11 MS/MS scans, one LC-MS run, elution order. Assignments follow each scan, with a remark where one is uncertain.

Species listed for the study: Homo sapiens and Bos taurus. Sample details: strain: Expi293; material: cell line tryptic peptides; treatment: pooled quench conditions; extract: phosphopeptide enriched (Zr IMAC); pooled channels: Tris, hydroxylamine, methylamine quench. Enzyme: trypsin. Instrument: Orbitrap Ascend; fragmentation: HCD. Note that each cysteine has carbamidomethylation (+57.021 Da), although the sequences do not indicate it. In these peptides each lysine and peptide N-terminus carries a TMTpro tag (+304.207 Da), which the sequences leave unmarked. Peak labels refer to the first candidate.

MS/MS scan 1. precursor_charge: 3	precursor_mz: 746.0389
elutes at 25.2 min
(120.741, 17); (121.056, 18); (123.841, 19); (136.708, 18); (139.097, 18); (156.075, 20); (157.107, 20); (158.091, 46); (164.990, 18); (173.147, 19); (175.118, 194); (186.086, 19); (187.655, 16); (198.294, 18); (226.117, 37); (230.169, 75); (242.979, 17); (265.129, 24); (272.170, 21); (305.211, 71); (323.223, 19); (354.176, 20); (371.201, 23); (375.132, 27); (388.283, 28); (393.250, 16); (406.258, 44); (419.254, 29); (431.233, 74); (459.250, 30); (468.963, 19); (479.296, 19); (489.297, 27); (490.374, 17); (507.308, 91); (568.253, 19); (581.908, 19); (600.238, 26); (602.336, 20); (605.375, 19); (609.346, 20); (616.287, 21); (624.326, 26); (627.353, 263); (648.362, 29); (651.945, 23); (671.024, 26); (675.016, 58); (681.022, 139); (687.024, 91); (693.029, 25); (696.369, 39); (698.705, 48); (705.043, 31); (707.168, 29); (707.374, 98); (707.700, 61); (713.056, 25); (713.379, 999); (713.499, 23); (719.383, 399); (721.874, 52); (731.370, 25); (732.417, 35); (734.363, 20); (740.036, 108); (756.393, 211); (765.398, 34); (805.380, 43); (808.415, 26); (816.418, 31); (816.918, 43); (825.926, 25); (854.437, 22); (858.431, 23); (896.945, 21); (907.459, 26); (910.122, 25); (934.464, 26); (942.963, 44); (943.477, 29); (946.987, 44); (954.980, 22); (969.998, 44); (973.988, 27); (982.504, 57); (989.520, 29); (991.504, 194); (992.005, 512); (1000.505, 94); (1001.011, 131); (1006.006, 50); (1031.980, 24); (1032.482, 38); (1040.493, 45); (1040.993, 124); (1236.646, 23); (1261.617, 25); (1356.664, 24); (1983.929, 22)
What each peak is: 175.118 is y1 | 431.233 is y4 | 627.353 is y6 | 406.258 is b1 | 507.308 is b2 | 732.417 is b4 | 721.874 is b12^2 | 805.380 is b13^2 | 157.107 is y1-18 | 158.091 is y1-17 | 696.369 is y7-98 | 816.418 is y17-98^2 | 489.297 is b2-18 | 756.393 is b13-98^2 | 946.987 is b17-98^2 | 982.504 is b18-98^2 | 713.379 is p-98^3 | 740.036 is p-18^3 | 354.176 is int(PQQ) | 305.211 is tag ion | 816.918 is y17-98^2 isotope
Top hit: TTPQQGASGPGRS(+79.97)PVGQAR (confidence 0.90)

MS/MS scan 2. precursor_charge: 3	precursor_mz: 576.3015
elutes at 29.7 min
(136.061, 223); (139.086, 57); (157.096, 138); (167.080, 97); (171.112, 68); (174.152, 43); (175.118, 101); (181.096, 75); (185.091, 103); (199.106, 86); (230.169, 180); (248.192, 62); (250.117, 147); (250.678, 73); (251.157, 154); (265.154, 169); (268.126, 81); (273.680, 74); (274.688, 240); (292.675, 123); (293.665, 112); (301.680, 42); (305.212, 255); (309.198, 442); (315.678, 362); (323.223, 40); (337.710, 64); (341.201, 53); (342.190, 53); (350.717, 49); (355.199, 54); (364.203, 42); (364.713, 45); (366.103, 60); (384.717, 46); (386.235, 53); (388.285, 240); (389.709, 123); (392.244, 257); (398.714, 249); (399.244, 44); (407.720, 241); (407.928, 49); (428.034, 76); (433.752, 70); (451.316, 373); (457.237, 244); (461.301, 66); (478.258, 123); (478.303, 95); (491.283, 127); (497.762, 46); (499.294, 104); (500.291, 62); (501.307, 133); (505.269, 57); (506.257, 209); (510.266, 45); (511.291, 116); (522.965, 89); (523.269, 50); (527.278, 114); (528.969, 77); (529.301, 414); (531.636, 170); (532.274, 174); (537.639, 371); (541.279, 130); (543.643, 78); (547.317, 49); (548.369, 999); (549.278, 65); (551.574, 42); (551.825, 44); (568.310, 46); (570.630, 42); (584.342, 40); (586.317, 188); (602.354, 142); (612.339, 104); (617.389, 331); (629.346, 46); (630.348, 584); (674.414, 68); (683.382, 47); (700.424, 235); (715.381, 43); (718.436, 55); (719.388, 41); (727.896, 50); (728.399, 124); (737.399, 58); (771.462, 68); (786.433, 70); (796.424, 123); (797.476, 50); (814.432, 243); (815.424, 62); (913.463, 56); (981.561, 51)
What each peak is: 451.316 is y1 | 548.369 is y2 | 274.688 is y2^2 | 913.463 is y5 | 457.237 is y5^2 | 549.278 is y7^2 | 392.244 is b1 | 529.301 is b2 | 265.154 is b2^2 | 630.348 is b3 | 315.678 is b3^2 | 364.203 is b4^2 | 814.432 is b5 | 407.720 is b5^2 | 617.389 is y3-98 | 309.198 is y3-98^2 | 718.436 is y4-98 | 500.291 is y7-98^2 | 511.291 is b2-18 | 612.339 is b3-18 | 355.199 is b4-18^2 | 796.424 is b5-18 | 398.714 is b5-18^2 | 497.762 is b7-18^2 | 541.279 is b8-98^2 | 501.307 is a2 | 602.354 is a3 | 786.433 is a5 | 543.643 is p-98^3 | 570.630 is p-17^3 | 157.096 is int(PS-28) | 167.080 is int(PS-18) | 171.112 is int(TP-28) | 181.096 is int(TP-18) | 185.091 is int(PS) | 199.106 is int(TP) | 366.103 is int(PTS(+79.97)) | 305.212 is tag ion
Top hit: SHTPSPTS(+79.97)PK (confidence 0.95)

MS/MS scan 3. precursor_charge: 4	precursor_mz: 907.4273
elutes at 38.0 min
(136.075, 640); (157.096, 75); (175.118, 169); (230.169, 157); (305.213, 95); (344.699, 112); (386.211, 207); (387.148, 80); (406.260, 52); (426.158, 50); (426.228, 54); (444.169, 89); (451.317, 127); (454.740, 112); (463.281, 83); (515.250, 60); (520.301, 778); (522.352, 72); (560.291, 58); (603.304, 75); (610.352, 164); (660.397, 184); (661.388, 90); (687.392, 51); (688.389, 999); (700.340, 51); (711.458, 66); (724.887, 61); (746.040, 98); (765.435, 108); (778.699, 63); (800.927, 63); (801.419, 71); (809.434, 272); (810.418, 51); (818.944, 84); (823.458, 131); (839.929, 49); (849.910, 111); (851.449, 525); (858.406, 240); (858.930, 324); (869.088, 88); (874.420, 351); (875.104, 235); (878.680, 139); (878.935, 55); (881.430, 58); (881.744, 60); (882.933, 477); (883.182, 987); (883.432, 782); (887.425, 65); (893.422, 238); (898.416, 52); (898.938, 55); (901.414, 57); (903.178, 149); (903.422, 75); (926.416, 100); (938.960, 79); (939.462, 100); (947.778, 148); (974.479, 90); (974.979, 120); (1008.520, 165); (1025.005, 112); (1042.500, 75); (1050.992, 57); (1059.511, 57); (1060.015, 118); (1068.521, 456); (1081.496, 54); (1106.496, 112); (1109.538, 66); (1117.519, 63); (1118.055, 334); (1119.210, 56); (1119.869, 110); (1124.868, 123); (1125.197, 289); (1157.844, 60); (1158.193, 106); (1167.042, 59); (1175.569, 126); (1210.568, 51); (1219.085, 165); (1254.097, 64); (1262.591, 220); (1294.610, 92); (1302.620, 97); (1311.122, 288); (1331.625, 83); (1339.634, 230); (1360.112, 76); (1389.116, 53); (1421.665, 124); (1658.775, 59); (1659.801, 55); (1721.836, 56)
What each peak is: 175.118 is y1 | 386.211 is y3 | 515.250 is y4 | 724.887 is y9^2 | 839.929 is y11^2 | 560.291 is y11^3 | 603.304 is y12^3 | 1117.519 is y16^2 | 1167.042 is y17^2 | 1360.112 is y21^2 | 406.260 is b1 | 463.281 is b2 | 520.301 is b3 | 688.389 is b5 | 851.449 is b6 | 1294.610 is b11 | 938.960 is y13-98^2 | 974.479 is y14-98^2 | 1025.005 is y15-98^2 | 1068.521 is y16-98^2 | 1118.055 is y17-98^2 | 1175.569 is y18-98^2 | 1219.085 is y19-98^2 | 1262.591 is y20-98^2 | 1311.122 is y21-98^2 | 1339.634 is y22-98^2 | 1721.836 is b16-98 | 660.397 is a5 | 823.458 is a6 | 882.933 is p-98^4 | 903.178 is p-17^4 | 387.148 is int(PSSD) | 136.075 is imm(Y) | 305.213 is tag ion | 883.182 is p-98^4 isotope | 883.432 is p-98^4 2nd isotope | 903.422 is p-17^4 isotope | 939.462 is y13-98^2 isotope | 974.979 is y14-98^2 isotope
Top hit: TGGPAYGPSSDVSTAS(+79.97)ETESEKREEPNR (confidence 0.90)

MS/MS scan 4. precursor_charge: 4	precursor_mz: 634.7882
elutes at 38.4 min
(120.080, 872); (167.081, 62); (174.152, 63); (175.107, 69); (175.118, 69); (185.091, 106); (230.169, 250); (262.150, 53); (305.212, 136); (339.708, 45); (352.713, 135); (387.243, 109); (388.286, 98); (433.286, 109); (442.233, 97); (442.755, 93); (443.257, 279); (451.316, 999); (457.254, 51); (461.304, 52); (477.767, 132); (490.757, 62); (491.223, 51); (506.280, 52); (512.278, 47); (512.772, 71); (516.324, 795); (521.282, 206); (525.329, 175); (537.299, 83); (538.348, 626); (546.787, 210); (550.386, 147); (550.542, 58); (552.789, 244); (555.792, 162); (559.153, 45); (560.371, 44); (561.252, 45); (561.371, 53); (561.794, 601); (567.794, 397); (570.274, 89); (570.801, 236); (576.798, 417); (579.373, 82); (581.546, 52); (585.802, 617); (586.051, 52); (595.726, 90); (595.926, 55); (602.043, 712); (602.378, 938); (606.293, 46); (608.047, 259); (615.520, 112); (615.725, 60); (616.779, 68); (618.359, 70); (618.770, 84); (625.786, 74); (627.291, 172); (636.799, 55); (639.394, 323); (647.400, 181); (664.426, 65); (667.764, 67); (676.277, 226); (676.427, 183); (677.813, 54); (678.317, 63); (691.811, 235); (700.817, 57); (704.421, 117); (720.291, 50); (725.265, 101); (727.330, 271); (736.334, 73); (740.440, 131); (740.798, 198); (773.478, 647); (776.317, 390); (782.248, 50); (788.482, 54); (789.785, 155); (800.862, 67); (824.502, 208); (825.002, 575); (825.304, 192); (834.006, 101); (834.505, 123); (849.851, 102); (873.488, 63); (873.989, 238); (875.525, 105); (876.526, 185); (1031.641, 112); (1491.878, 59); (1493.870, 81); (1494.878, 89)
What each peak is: 451.316 is y1 | 538.348 is y2 | 639.394 is y3 | 740.440 is y4 | 491.223 is b5^2 | 725.265 is b9^2 | 789.785 is b10^2 | 825.304 is b11^2 | 550.542 is b11^3 | 442.233 is b5-98^2 | 561.252 is b7-98^2 | 618.770 is b8-98^2 | 676.277 is b9-98^2 | 740.798 is b10-98^2 | 776.317 is b11-98^2 | 849.851 is b12-98^2 | 120.080 is imm(F) | 305.212 is tag ion
Top hit: RTHS(+79.97)DAS(+79.97)DDEAFTTSK (confidence 0.80); else RT(+79.97)HSDAS(+79.97)DDEAFTTSK (confidence 0.10)

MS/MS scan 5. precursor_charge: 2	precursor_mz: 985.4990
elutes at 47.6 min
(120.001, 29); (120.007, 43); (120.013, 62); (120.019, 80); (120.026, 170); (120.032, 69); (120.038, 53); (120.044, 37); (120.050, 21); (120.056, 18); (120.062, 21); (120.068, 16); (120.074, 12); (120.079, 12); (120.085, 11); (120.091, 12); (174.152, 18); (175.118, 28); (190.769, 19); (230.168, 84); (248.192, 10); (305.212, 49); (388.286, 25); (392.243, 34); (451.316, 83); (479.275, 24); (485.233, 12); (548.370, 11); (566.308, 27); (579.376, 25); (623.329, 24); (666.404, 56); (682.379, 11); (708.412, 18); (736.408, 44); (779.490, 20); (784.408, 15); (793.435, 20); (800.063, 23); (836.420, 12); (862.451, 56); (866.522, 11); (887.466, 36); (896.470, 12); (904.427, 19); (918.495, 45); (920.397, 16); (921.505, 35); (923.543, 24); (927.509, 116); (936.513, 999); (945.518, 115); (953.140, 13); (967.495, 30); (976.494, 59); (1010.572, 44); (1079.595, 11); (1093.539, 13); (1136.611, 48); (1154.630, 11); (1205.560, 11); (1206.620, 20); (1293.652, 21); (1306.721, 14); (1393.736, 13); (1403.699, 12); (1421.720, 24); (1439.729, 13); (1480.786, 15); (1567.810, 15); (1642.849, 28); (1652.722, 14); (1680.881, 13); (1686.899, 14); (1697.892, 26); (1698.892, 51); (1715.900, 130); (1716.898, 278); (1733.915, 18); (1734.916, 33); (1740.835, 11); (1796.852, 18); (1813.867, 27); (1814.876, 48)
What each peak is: 451.316 is y1 | 579.376 is y2 | 666.404 is y3 | 779.490 is y4 | 866.522 is y5 | 923.543 is y6 | 1010.572 is y7 | 392.243 is b1 | 479.275 is b2 | 566.308 is b3 | 623.329 is b4 | 736.408 is b5 | 793.435 is b6 | 1079.595 is y8-98 | 1136.611 is y9-98 | 1306.721 is y11-98 | 1480.786 is y13-98 | 862.451 is b7-98 | 1093.539 is b10-98 | 1206.620 is b11-98 | 1293.652 is b12-98 | 1421.720 is b13-98 | 708.412 is a5 | 936.513 is p-98^2 | 976.494 is p-18^2 | 305.212 is tag ion
Top hit: SSSGLGS(+79.97)SGSLSQK (confidence 0.98)

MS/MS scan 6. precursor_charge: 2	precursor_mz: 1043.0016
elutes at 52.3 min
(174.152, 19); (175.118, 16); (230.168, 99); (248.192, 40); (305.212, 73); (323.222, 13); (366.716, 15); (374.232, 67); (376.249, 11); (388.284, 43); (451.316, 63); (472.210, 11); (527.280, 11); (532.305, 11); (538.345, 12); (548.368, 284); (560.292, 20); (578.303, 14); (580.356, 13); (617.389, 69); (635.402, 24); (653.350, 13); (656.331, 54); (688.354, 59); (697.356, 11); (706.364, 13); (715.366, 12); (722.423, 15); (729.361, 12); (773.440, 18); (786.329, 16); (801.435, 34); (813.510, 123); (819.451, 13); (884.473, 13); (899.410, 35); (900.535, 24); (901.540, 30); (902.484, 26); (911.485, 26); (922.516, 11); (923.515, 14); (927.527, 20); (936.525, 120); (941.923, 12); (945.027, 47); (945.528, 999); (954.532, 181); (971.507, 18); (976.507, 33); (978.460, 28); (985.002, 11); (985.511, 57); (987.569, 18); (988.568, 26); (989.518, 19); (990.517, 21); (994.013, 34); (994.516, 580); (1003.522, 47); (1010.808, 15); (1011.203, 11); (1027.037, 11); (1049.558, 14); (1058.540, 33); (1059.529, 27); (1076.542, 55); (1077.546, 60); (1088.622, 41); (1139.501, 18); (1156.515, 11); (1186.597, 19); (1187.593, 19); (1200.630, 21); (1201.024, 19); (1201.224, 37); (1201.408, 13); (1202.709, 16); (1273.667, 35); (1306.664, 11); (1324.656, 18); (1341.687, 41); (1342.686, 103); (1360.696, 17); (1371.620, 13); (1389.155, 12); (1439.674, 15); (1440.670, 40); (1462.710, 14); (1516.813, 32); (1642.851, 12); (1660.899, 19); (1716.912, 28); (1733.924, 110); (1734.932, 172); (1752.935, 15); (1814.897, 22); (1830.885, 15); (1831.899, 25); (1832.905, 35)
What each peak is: 451.316 is y1 | 548.368 is y2 | 715.366 is y3 | 911.485 is y5 | 1186.597 is y8 | 472.210 is b1 | 786.329 is b4 | 899.410 is b5 | 617.389 is y3-98 | 697.356 is y3-18 | 813.510 is y5-98 | 900.535 is y6-98 | 987.569 is y7-98 | 1088.622 is y8-98 | 560.292 is b3-98 | 688.354 is b4-98 | 801.435 is b5-98 | 902.484 is b6-98 | 989.518 is b7-98 | 1076.542 is b8-98 | 1156.515 is b8-18 | 1439.674 is b11-98 | 994.013 is p-98^2 | 305.212 is tag ion | 990.517 is b7-98 isotope | 1077.546 is b8-98 isotope | 1187.593 is y8 isotope
Top hit: S(+79.97)GEQITSSPVS(+79.97)PK (confidence 0.99)

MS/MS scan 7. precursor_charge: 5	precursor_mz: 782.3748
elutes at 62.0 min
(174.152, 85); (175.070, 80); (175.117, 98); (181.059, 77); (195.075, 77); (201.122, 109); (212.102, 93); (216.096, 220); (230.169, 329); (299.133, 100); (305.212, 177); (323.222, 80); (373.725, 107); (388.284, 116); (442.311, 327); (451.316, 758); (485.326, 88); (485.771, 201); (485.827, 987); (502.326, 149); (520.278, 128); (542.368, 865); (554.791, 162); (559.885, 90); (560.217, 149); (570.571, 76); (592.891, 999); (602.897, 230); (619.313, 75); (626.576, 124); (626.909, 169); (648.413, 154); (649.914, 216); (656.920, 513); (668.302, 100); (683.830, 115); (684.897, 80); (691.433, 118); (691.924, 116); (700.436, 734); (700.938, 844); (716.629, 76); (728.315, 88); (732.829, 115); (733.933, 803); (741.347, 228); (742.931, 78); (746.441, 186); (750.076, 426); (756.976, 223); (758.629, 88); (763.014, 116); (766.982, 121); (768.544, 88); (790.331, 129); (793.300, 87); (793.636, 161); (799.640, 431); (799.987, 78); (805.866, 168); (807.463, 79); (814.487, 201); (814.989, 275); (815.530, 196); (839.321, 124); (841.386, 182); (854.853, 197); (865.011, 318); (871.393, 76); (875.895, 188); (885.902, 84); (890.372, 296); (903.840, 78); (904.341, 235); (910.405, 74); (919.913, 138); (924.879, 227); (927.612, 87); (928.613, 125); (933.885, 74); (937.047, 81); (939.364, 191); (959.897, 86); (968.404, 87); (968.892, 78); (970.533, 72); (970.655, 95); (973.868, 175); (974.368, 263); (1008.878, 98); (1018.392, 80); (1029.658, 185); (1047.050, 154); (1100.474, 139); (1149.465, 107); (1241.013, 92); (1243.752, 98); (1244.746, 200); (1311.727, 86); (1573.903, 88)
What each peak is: 451.316 is y1 | 442.311 is y2^2 | 970.655 is y3 | 485.827 is y3^2 | 542.368 is y4^2 | 592.891 is y5^2 | 656.920 is y6^2 | 700.436 is y7^2 | 756.976 is y8^2 | 814.487 is y9^2 | 865.011 is y10^2 | 746.441 is b4 | 373.725 is b4^2 | 970.533 is b6 | 485.771 is b6^2 | 839.321 is b11^2 | 559.885 is b11^3 | 903.840 is b12^2 | 602.897 is b12^3 | 939.364 is b13^2 | 626.576 is b13^3 | 648.413 is y6-17^2 | 691.433 is y7-18^2 | 691.924 is y7-17^2 | 520.278 is b7-98^2 | 668.302 is b9-98^2 | 790.331 is b11-98^2 | 854.853 is b12-98^2 | 890.372 is b13-98^2 | 933.885 is b14-98^2 | 973.868 is b14-18^2 | 974.368 is b14-17^2 | 1149.465 is b18-98^2 | 175.070 is int(SS) | 201.122 is int(LS) | 216.096 is int(SQ) | 305.212 is tag ion | 560.217 is b11^3 isotope | 626.909 is b13^3 isotope | 700.938 is y7^2 isotope | 814.989 is y9^2 isotope
Top hit: GLRDSHS(+79.97)S(+79.97)EEDEASSQTDLSQTISKK (confidence 0.98)

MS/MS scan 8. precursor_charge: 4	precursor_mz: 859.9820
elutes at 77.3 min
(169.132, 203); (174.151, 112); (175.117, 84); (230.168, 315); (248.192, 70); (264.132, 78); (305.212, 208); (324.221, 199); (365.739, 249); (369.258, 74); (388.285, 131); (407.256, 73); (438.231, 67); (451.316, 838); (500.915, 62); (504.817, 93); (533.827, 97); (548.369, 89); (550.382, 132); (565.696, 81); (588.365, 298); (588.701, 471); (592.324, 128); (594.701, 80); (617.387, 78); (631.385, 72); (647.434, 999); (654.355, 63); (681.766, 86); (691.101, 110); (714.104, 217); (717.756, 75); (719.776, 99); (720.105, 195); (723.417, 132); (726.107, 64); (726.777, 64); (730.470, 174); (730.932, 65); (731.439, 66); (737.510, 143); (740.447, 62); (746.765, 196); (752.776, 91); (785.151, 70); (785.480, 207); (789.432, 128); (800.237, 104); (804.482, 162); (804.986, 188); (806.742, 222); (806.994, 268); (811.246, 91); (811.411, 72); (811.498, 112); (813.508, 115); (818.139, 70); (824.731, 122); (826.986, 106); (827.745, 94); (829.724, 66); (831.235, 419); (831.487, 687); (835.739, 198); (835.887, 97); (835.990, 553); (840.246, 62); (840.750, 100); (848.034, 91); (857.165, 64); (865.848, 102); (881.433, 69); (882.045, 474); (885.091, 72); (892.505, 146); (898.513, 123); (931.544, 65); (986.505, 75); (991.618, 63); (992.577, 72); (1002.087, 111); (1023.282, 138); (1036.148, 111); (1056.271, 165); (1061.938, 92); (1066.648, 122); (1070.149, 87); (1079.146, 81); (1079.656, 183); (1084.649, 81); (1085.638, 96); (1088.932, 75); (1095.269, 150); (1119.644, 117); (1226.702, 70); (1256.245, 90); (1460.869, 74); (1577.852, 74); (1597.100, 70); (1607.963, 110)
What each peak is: 451.316 is y1 | 550.382 is y2 | 647.434 is y3 | 324.221 is y3^2 | 986.505 is y6 | 737.510 is b1 | 369.258 is b1^2 | 504.817 is b4^2 | 631.385 is b7^2 | 723.417 is b12^3 | 730.470 is y4-98 | 365.739 is y4-98^2 | 1084.649 is y8-98 | 882.045 is b9-98^2 | 1079.146 is b13-98^2 | 1256.245 is b17-98^2 | 438.231 is int(PSGPV) | 305.212 is tag ion | 1079.656 is b13-98^2 isotope
Top hit: KSPSGPVKS(+79.97)PPLSPVGTT(+79.97)PVK (confidence 0.95)

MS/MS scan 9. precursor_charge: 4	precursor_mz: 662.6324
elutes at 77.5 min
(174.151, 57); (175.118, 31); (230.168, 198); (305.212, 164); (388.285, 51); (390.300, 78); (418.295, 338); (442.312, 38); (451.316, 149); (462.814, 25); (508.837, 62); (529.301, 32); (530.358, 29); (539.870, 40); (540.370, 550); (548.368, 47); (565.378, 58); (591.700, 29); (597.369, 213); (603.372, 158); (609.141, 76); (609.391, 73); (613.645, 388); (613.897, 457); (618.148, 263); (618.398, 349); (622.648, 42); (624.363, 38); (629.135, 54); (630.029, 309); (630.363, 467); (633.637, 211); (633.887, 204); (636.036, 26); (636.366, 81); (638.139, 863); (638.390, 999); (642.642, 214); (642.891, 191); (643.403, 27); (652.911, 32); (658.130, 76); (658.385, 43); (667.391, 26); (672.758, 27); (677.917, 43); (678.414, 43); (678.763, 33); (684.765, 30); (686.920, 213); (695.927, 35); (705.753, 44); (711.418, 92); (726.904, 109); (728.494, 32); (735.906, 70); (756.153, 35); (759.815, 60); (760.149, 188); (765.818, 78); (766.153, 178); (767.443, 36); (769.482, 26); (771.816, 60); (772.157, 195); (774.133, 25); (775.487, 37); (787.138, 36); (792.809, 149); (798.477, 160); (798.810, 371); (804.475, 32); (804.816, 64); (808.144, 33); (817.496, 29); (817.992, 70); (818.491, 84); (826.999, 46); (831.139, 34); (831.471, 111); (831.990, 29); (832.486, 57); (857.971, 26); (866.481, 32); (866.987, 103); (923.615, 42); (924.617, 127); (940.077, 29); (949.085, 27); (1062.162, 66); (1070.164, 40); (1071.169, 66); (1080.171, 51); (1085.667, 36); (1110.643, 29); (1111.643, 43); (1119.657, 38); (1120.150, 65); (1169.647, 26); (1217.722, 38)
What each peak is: 451.316 is y1 | 442.312 is y2^2 | 540.370 is y4^2 | 667.391 is y6^2 | 767.443 is y8^2 | 418.295 is b1 | 618.398 is y6-98^2 | 508.837 is b4-98^2 | 565.378 is b5-98^2 | 735.906 is b8-98^2 | 390.300 is a1 | 638.139 is p-98^4 | 658.130 is p-18^4 | 305.212 is tag ion | 638.390 is p-98^4 isotope | 658.385 is p-18^4 isotope
Top hit: LPKS(+79.97)LSSS(+79.97)PVKK (confidence 0.80); else LPKS(+79.97)LSS(+79.97)SPVKK (confidence 0.15)

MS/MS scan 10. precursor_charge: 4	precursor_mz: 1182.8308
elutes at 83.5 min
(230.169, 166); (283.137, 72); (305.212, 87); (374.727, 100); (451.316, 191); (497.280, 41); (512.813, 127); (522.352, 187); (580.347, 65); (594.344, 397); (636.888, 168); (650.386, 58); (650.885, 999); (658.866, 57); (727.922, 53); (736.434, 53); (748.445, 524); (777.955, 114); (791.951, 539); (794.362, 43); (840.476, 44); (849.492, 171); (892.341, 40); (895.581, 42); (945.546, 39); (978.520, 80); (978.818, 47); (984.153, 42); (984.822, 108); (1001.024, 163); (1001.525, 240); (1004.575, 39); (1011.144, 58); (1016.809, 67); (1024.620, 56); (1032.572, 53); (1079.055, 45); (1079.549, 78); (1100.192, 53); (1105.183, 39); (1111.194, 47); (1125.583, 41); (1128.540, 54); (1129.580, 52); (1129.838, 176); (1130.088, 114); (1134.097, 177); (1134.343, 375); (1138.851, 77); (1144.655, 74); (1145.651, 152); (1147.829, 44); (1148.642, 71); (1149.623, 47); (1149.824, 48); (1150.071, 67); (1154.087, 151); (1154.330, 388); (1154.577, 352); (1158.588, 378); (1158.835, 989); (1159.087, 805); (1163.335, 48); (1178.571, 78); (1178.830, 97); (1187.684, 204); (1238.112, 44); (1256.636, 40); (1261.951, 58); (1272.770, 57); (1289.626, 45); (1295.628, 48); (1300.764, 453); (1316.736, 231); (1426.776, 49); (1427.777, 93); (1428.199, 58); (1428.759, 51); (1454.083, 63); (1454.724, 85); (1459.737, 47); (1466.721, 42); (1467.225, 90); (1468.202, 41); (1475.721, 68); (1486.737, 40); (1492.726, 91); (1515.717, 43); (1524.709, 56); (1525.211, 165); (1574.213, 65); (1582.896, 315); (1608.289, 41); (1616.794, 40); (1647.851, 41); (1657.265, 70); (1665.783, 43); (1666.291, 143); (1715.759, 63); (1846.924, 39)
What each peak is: 451.316 is y1 | 522.352 is y2 | 748.445 is y4 | 374.727 is y4^2 | 849.492 is y5 | 1148.642 is y8 | 1316.736 is y10 | 658.866 is y10^2 | 1001.024 is y16^2 | 895.581 is b3 | 1024.620 is b4 | 512.813 is b4^2 | 1187.684 is b5 | 594.344 is b5^2 | 1300.764 is b6 | 650.885 is b6^2 | 727.922 is b8^2 | 1582.896 is b9 | 791.951 is b9^2 | 840.476 is b10^2 | 945.546 is b12^2 | 1079.055 is y18-98^2 | 1524.709 is y26-98^2 | 1665.783 is y29-98^2 | 1272.770 is a6 | 1178.571 is p-17^4 | 283.137 is int(PGQ) | 305.212 is tag ion | 1001.525 is y16^2 isotope | 1079.549 is y18-98^2 isotope | 1178.830 is p-17^4 isotope | 1525.211 is y26-98^2 isotope | 1666.291 is y29-98^2 isotope
Top hit: TGKEYIPGQPPLS(+79.97)QSSDSS(+79.97)PTRNSEPAGLETPEAK (confidence 0.25); else TGKEYIPGQPPLSQS(+79.97)SDSS(+79.97)PTRNSEPAGLETPEAK (confidence 0.25); else TGKEYIPGQPPLSQSS(+79.97)DSS(+79.97)PTRNSEPAGLETPEAK (confidence 0.25); else TGKEYIPGQPPLSQSSDS(+79.97)S(+79.97)PTRNSEPAGLETPEAK (confidence 0.05); else another sequence or form (confidence 0.20)

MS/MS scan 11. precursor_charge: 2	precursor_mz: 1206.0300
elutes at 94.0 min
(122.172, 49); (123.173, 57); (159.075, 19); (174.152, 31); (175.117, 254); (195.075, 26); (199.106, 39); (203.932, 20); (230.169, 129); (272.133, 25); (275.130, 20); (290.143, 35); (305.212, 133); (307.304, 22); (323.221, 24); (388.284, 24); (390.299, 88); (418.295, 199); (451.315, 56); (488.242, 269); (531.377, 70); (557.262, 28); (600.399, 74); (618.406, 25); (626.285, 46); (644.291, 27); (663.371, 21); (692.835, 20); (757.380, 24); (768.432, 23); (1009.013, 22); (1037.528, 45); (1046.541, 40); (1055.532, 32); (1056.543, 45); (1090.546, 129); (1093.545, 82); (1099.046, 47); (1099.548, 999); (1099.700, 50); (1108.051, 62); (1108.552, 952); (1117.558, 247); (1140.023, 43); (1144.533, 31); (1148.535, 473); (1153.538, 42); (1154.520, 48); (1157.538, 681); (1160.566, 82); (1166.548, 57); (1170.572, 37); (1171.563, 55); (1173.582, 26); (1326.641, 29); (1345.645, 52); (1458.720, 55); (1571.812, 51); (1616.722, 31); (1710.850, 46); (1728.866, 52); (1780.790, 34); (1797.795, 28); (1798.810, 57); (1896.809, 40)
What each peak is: 175.117 is y1 | 290.143 is y2 | 488.242 is y4 | 418.295 is b1 | 531.377 is b2 | 618.406 is b3 | 272.133 is y2-18 | 557.262 is y5-98 | 644.291 is y6-98 | 757.380 is y7-98 | 1055.532 is y10-98 | 1170.572 is y11-98 | 600.399 is b3-18 | 1160.566 is b8-98 | 1345.645 is b10-98 | 1458.720 is b11-98 | 1571.812 is b12-98 | 390.299 is a1 | 305.212 is tag ion
Top hit: LLSS(+79.97)NEDDANILSS(+79.97)PTDR (confidence 0.75); else LLS(+79.97)SNEDDANILSS(+79.97)PTDR (confidence 0.20)